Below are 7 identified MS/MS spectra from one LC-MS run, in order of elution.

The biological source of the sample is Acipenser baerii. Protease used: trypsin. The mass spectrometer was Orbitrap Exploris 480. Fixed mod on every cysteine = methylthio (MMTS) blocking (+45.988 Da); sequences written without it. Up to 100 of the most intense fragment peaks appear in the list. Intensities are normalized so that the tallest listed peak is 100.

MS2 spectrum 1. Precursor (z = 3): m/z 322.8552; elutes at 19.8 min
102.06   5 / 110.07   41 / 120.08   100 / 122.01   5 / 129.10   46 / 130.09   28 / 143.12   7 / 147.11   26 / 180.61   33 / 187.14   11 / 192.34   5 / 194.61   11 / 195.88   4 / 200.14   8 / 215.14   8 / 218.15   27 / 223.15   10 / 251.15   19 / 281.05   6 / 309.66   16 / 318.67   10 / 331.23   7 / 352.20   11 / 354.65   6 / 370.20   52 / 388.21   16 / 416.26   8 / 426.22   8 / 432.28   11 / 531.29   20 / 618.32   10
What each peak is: 147.11 y1 +K | 218.15 y2 +A | 331.23 y3 +L | 432.28 y4 +T | 251.15 b2 +HL | 388.21 b3 +H | 194.61 b3++ | 318.67 b5++ +FT | 129.10 y1-H2O | 130.09 y1-NH3 | 200.14 y2-H2O | 370.20 b3-H2O | 618.32 b5-H2O | 309.66 b5-H2O++ | 223.15 a2 | 187.14 int TL-CO | 215.14 int TL | 110.07 imm. H | 120.08 imm. F
Sequence: HLHFTLAK
Certainty: 99%
Modifications: none
Molecular formula: C46H71N13O10
Observed mass: 965.544 Da

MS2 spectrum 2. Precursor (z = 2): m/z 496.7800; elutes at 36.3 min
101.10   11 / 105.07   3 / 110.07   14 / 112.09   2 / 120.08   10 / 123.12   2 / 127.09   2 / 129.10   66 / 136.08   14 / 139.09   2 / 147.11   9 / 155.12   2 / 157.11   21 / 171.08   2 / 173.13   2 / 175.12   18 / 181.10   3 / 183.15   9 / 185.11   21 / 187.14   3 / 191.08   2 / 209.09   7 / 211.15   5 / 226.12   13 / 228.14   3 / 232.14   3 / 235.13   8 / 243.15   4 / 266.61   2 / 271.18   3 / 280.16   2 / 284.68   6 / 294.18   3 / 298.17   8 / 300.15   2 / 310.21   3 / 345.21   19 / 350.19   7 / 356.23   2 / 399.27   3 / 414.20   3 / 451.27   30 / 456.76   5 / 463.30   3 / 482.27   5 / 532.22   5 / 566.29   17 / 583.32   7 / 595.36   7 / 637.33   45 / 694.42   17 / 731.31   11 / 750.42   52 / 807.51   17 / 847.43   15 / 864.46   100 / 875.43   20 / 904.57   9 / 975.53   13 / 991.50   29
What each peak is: 175.12 y1 +R | 451.27 y3 +YL | 566.29 y4 +D | 637.33 y5 +A | 750.42 y6 +L | 864.46 y7 +N | 243.15 b2 +KN | 356.23 b3 +L | 271.18 y2-NH3 | 847.43 y7-NH3 | 226.12 b2-NH3 | 228.14 int NL | 300.15 int LAD | 414.20 int NLAD | 112.09 imm. R-NH3 | 136.08 imm. Y
Sequence: KNLADYLR
Certainty: 99%
Modifications: none
Molecular formula: C44H73N13O13
Observed mass: 991.545 Da

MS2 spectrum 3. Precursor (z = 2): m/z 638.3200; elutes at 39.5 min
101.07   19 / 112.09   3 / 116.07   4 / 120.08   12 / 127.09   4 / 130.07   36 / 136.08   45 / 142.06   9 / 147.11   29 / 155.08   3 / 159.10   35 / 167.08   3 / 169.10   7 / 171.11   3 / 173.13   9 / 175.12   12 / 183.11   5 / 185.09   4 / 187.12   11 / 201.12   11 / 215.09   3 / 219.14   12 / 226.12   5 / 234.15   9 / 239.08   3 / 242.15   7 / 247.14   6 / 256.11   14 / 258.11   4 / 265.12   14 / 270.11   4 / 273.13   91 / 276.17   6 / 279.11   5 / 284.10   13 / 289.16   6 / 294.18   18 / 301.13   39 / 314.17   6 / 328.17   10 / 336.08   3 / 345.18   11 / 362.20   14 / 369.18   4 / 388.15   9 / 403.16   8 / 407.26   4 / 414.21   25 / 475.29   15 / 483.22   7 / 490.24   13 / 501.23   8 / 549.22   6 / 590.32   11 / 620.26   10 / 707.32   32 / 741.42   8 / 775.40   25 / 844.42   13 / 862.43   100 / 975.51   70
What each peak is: 147.11 y1 +K | 234.15 y2 +S | 362.20 y3 +Q | 475.29 y4 +L | 590.32 y5 +D | 775.40 y7 +GQ | 862.43 y8 +S | 975.51 y9 +L | 301.13 b2 +NW | 414.21 b3 +L | 345.18 y3-NH3 | 844.42 y8-H2O | 284.10 b2-NH3 | 273.13 a2 | 173.13 int LS-CO | 183.11 int LS-H2O | 201.12 int LS | 242.15 int LQ | 388.15 int SGQD | 101.07 imm. Q
Sequence: NWLSGQDLQSK
Certainty: 99%
Modifications: none
Molecular formula: C55H86N16O19
Observed mass: 1274.625 Da

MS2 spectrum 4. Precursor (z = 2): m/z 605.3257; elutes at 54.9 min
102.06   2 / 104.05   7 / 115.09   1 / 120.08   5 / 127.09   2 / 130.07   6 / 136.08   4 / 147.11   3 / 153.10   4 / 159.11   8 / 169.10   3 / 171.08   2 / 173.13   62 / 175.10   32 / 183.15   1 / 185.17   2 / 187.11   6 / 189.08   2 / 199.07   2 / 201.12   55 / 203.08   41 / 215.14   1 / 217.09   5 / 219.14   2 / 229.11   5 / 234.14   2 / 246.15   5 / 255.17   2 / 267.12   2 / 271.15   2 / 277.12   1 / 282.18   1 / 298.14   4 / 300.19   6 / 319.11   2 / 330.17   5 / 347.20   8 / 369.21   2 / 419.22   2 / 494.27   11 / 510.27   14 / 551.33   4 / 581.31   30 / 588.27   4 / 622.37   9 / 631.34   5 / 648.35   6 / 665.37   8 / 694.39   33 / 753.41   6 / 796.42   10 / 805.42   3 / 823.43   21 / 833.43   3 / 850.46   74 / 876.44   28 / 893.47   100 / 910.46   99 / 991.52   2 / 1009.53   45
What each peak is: 347.20 y3 +TAR | 510.27 y4 +Y | 581.31 y5 +A | 694.39 y6 +L | 823.43 y7 +E | 910.46 y8 +S | 1009.53 y9 +V | 201.12 b2 +SL | 300.19 b3 +V | 805.42 y7-H2O | 991.52 y9-H2O | 282.18 b3-H2O | 369.21 b4-H2O | 173.13 a2 | 169.10 int VS-H2O | 187.11 int VS | 102.06 imm. E | 136.08 imm. Y
Sequence: SLVSELAYTAR
Certainty: 99%
Modifications: none
Molecular formula: C53H88N14O18
Observed mass: 1208.637 Da

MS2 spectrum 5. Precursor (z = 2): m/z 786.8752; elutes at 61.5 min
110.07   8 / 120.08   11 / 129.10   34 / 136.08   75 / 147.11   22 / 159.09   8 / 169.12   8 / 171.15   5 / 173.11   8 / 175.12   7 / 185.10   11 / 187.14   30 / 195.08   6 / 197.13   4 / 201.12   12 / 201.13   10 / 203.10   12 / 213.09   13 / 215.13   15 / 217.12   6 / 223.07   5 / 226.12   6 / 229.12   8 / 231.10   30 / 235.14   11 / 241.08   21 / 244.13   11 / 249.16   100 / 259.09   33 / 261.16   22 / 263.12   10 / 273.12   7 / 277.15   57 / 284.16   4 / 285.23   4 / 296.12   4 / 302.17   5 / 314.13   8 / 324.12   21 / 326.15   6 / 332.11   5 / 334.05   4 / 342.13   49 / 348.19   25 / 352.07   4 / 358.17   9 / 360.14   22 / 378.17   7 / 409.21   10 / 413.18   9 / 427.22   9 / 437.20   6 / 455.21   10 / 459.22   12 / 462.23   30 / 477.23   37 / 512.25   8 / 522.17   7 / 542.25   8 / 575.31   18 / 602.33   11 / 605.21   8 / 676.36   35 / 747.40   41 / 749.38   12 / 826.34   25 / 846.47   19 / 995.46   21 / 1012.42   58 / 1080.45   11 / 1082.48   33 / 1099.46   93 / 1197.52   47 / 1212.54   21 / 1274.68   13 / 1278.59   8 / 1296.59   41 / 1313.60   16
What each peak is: 147.11 y1 +K | 261.16 y2 +N | 462.23 y4 +SN | 575.31 y5 +L | 676.36 y6 +T | 747.40 y7 +A | 846.47 y8 +V | 995.46 y9 +C | 1197.52 y11 +DS | 1296.59 y12 +V | 277.15 b2 +LY | 826.34 b7 | 1278.59 y12-H2O | 249.16 a2 | 201.12 int LS | 284.16 int TLS-H2O | 302.17 int TLS | 334.05 int DSC-H2O | 352.07 int DSC | 378.17 int YVD | 136.08 imm. Y
Sequence: LYVDSCVATLSNNK
Certainty: 99%
Modifications: only the fixed ones
Molecular formula: C66H109N17O23S2
Observed mass: 1571.736 Da

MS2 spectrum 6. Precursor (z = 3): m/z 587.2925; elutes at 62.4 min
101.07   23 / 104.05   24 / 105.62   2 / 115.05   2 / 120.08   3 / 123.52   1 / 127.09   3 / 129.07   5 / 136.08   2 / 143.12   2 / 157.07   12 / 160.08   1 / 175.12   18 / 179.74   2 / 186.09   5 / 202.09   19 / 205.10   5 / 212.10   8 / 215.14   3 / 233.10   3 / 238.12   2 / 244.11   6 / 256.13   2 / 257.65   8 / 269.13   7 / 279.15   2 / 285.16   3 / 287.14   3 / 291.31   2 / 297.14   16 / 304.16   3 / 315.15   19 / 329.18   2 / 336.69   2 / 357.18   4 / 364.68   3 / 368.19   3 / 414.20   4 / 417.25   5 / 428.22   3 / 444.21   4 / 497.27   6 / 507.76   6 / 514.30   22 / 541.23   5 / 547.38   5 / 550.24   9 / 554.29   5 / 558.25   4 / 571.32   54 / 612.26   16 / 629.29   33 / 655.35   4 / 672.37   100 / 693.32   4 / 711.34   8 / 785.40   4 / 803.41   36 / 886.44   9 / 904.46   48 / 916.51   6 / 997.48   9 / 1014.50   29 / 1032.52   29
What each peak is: 175.12 y1 +R | 304.16 y2 +E | 417.25 y3 +L | 514.30 y4 +P | 257.65 y4++ | 571.32 y5 +G | 672.37 y6 +T | 336.69 y6++ | 803.41 y7 +M | 904.46 y8 +T | 1032.52 y9 +Q | 444.21 b4 | 558.25 b5 +N | 629.29 b6 +A | 287.14 y2-NH3 | 497.27 y4-NH3 | 554.29 y5-NH3 | 655.35 y6-NH3 | 785.40 y7-H2O | 886.44 y8-H2O | 1014.50 y9-H2O | 507.76 y9-H2O++ | 612.26 b6-NH3 | 711.34 b7-NH3 | 186.09 int NA | 205.10 int TM-CO | 233.10 int TM | 238.12 int TGP-H2O | 256.13 int TGP | 285.16 int NAV | 329.18 int VQT | 357.18 int IEN | 414.20 int ENAV | 428.22 int IENA | 101.07 imm. Q | 104.05 imm. M
Sequence: NSIENAVQTMTGPLER
Certainty: 99%
Modifications: none
Molecular formula: C72H122N22O27S
Observed mass: 1758.856 Da

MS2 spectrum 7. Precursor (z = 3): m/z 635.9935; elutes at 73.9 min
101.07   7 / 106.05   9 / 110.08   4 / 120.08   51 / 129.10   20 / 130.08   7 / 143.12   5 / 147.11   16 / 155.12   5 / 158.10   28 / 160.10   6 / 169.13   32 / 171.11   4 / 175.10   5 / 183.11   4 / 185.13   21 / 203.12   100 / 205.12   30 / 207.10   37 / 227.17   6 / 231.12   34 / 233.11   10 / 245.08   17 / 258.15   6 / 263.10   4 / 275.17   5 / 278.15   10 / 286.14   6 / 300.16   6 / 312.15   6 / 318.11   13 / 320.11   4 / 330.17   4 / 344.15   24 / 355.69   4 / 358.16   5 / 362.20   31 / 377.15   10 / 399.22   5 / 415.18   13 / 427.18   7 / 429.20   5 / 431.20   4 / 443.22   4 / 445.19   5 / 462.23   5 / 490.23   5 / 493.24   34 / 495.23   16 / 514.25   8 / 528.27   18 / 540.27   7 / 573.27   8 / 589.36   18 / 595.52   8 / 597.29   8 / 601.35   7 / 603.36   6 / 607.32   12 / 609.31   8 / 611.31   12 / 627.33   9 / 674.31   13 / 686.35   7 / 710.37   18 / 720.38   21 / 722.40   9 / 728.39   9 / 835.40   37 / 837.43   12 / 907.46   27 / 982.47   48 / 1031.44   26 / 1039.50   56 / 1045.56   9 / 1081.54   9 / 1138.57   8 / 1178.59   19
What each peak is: 147.11 y1 +K | 275.17 y2 +Q | 362.20 y3 +S | 493.24 y4 +M | 720.38 y6 +NI | 835.40 y7 +D | 982.47 y8 +F | 1081.54 y9 +V | 1178.59 y10 +P | 185.13 b2 +IA | 399.22 b4 +VD | 528.27 b5 +E | 627.33 b6 +V | 728.39 b7 +T | 258.15 y2-NH3 | 609.31 b6-H2O | 710.37 b7-H2O | 286.14 int AVD | 312.15 int EVT-H2O | 330.17 int EVT | 377.15 int FDN | 415.18 int AVDE | 445.19 int DEVT | 490.23 int FDNI | 573.27 int PVFDN | 686.35 int PVFDNI | 101.07 imm. Q | 120.08 imm. F
Sequence: IAVDEVTPVFDNIMSQK
Certainty: 99%
Modifications: none
Molecular formula: C84H136N20O28S
Observed mass: 1904.959 Da